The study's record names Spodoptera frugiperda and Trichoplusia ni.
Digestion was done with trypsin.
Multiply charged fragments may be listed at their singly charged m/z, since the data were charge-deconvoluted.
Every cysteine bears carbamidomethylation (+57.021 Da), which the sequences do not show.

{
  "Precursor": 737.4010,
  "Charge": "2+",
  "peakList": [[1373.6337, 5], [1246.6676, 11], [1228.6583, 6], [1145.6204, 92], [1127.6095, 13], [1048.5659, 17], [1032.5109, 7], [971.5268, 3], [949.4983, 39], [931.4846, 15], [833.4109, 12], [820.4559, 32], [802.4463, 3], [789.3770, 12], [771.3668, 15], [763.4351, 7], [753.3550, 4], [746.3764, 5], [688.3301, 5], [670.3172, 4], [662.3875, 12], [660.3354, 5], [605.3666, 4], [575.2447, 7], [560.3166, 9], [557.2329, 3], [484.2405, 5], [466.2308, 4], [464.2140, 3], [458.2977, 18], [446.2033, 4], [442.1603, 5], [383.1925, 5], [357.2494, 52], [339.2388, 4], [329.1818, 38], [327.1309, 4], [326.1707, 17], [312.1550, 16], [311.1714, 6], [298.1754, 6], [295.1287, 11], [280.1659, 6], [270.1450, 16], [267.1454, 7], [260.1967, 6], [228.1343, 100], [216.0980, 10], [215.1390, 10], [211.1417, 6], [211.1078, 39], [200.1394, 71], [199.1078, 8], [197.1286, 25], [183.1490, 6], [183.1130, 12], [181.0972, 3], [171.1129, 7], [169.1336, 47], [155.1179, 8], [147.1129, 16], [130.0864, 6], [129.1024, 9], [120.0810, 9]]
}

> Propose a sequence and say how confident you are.
NLTPVEGTGFTPLK, confident

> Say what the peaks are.
147.11 y1 +K, 260.20 y2 +L, 357.25 y3 +P, 458.30 y4 +T, 605.37 y5 +F, 662.39 y6 +G, 763.44 y7 +T, 820.46 y8 +G, 949.50 y9 +E, 1048.57 y10 +V, 1145.62 y11 +P, 1246.67 y12 +T, 228.13 b2 +NL, 329.18 b3 +T, 129.10 y1-H2O, 130.09 y1-NH3, 339.24 y3-H2O, 802.45 y8-H2O, 931.48 y9-H2O, 1127.61 y11-H2O, 1228.66 y12-H2O, 211.11 b2-NH3, 311.17 b3-H2O, 312.16 b3-NH3, 200.14 a2, 169.13 int(PV-CO), 171.11 int(TP-CO), 181.10 int(TP-H2O), 197.13 int(PV), 199.11 int(TP), 215.14 int(LT), 216.10 int(GTG), 280.17 int(TPV-H2O), 298.18 int(TPV), 326.17 int(PVE), 383.19 int(PVEG), 484.24 int(PVEGT), 120.08 F immonium

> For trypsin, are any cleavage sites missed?
Zero.